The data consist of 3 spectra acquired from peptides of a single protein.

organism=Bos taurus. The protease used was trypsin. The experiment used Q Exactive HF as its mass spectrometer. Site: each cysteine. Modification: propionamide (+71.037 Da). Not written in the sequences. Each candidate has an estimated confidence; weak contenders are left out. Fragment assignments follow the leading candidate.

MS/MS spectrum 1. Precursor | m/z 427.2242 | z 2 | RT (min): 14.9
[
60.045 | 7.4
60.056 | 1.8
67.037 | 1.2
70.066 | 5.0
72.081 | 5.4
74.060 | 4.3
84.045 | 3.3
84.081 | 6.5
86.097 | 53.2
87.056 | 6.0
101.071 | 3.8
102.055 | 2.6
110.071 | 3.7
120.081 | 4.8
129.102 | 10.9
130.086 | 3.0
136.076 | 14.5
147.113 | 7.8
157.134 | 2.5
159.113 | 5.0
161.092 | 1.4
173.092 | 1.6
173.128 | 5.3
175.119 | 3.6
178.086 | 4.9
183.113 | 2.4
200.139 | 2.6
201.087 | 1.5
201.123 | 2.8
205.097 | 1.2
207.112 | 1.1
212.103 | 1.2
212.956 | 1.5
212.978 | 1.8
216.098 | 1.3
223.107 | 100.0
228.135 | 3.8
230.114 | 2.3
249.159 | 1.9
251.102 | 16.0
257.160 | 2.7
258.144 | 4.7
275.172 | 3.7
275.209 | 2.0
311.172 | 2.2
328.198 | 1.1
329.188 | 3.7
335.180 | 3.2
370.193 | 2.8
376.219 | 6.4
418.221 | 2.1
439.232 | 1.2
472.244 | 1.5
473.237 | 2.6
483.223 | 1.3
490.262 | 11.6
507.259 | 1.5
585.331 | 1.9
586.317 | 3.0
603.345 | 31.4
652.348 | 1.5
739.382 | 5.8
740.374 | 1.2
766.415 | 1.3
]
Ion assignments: 223.107 (a2); 86.097 (imm(L/I)); 603.345 (y5); 251.102 (b2); 136.076 (imm(Y)); 490.262 (y4); 129.102 (y1-H2O); 147.113 (y1); 60.045 (a1); 84.081 (imm(K-NH3)); 376.219 (y3); 87.056 (imm(N)); 258.144 (y2-NH3); 74.060 (imm(T)); 228.135 (int. LN); 101.071 (imm(Q)); 275.172 (y2); 84.045 (imm(Q-NH3)); 130.086 (y1-NH3); 586.317 (y5-NH3); 257.160 (y2-H2O); 473.237 (y4-NH3); 200.139 (int. LN-CO); 230.114 (int. TQ); 418.221 (precursor-H2O++); 585.331 (y5-H2O); 216.098 (int. NT); 766.415 (y6); 212.103 (int. TQ-H2O)
Sequences that fit:
#1 SYLNTQK	almost certain, 99%

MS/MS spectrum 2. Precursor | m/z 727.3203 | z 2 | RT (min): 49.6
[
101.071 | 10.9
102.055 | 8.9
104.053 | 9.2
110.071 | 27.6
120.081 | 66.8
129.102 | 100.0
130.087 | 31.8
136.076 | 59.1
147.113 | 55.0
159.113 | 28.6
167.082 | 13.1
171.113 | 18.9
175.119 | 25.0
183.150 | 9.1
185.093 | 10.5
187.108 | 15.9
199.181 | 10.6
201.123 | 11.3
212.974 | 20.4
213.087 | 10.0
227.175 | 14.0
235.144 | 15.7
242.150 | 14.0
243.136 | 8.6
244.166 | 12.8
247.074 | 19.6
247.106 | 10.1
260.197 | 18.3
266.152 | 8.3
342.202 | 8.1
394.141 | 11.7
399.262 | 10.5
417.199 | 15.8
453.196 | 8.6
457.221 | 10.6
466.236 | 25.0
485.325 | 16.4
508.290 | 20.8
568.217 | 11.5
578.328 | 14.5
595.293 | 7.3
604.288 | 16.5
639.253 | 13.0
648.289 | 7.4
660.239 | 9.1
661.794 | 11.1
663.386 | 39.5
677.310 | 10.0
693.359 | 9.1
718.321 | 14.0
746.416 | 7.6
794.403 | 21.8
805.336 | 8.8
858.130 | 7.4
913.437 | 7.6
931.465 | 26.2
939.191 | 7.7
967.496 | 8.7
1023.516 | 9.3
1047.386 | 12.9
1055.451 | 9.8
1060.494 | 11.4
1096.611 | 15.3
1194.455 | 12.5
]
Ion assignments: 129.102 (y1-H2O); 120.081 (imm(F)); 147.113 (y1); 130.087 (y1-NH3); 110.071 (imm(H)); 931.465 (y8); 466.236 (y8++); 794.403 (y7); 247.074 (b2); 260.197 (y2); 604.288 (y10++); 578.328 (y5); 718.321 (precursor-H2O++); 1047.386 (b9); 1194.455 (b10); 394.141 (b3); 1060.494 (y9); 661.794 (y11++); 457.221 (y8-H2O++); 104.053 (imm(M)); 693.359 (y6); 660.239 (b5); 102.055 (imm(E)); 913.437 (y8-H2O); 595.293 (y10-H2O++)
Sequences that fit:
#1 MDFEHTDNGFLK	highly likely, 90%

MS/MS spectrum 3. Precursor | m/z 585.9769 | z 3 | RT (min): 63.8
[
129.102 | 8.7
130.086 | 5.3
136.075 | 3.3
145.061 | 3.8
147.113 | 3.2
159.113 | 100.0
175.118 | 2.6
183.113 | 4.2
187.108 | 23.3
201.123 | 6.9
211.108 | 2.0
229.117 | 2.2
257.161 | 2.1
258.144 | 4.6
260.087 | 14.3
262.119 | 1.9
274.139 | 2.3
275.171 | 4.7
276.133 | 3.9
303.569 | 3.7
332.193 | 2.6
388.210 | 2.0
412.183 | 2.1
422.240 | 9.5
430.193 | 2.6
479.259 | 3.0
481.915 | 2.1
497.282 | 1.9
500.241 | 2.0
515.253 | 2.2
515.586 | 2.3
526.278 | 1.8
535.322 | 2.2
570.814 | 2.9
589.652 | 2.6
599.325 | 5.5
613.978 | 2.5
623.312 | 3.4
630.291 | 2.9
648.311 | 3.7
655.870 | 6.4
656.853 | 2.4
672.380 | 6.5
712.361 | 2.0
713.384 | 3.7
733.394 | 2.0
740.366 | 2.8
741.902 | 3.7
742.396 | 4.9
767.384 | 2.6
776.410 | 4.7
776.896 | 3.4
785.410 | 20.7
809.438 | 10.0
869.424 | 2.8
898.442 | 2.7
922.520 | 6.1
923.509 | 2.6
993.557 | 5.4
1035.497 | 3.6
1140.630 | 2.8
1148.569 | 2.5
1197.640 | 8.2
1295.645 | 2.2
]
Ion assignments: 159.113 (a2); 187.108 (b2); 785.410 (y14++); 260.087 (int. SGD); 809.438 (y6); 422.240 (y3); 129.102 (y1-H2O); 1197.640 (y10); 201.123 (int. DL-CO); 672.380 (y5); 655.870 (y11++); 922.520 (y7); 599.325 (y10++); 993.557 (y8); 130.086 (y1-NH3); 275.171 (y2); 776.410 (y14-H2O++); 258.144 (y2-NH3); 276.133 (int. FQ); 145.061 (int. SG); 741.902 (y13++); 713.384 (y12++); 776.896 (y14-NH3++); 147.113 (y1); 570.814 (y9++); 1140.630 (y9); 332.193 (int. FAI); 274.139 (b3); 535.322 (y4); 229.117 (int. DL); 257.161 (y2-H2O); 388.210 (int. IHH); 497.282 (y8++); 526.278 (int. HIFQ)
Sequences that fit:
#1 SVSGDLGFAIHHIFQK	almost certain, 99%

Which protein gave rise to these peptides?
Acyl-coenzyme A oxidase (ACOX2, A0AAA9TCA5).

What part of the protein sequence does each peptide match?
SVSGDLGFAIHHIFQK (110-125), MDFEHTDNGFLK (246-257), SYLNTQK (455-461).

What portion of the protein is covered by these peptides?
35 of 682 residues, which is 5%.